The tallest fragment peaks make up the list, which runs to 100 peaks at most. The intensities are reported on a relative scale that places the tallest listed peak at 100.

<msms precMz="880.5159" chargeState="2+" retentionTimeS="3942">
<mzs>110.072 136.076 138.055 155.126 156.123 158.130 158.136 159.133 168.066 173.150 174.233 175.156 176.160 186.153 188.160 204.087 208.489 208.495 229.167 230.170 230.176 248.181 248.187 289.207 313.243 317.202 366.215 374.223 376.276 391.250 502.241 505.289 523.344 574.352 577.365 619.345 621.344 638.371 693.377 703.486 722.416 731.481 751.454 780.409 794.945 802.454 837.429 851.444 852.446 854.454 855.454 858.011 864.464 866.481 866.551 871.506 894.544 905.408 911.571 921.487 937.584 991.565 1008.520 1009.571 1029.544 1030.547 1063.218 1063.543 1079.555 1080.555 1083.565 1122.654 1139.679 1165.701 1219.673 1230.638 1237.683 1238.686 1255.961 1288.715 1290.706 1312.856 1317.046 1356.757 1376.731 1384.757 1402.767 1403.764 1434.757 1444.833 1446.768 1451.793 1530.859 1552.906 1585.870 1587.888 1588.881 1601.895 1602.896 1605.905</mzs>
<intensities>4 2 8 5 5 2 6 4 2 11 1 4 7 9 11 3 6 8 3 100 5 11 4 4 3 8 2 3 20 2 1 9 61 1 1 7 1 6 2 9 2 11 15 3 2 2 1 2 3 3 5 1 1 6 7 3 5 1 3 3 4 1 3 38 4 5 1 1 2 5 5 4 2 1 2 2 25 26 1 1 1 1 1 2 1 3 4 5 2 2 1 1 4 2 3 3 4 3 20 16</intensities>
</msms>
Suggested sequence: [TMT6plex]-SGK[TMT6plex]YDLDFK[TMT6plex]
Confidence: 99%
PTMs: a TMT 6/10/11-plex tag on the N-terminus, a TMT 6/10/11-plex tag on K3 and a TMT 6/10/11-plex tag on K9
Elemental formula: C73[13C]12H133N14[15N]3O22
Calculated mass: 1759.0125 Da
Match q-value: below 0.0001
Protein match: Alpha-enolase (ENO1, P06733)
Observed mass: 1759.017 Da
Matched peaks: 136.08: imm(Y), 230.17: tag ion, 289.21: a1, 317.20: b1, 374.22: b2, 376.28: y1, 505.29: b5++, 523.34: y2, 619.35: b7++, 621.34: y3-NH3, 638.37: y3, 693.38: int. GK[TMT6plex]YD, 703.49: a3, 722.42: y8++, 731.48: b3, 751.45: y4, 866.48: y5, 866.55: a4, 871.51: parent-H2O++, 894.54: b4, 991.57: b5-H2O, 1009.57: b5, 1029.54: y6, 1030.55: y6 13C, 1122.65: b6, 1219.67: b7-H2O, 1237.68: b7, 1238.69: b7 13C, 1356.76: a8, 1384.76: b8

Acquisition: This one is from Homo sapiens. Experimental condition: run type: fraction series; material: cells; fraction: 6. The digestion used trypsin. These are HCD spectra acquired on Q Exactive HF.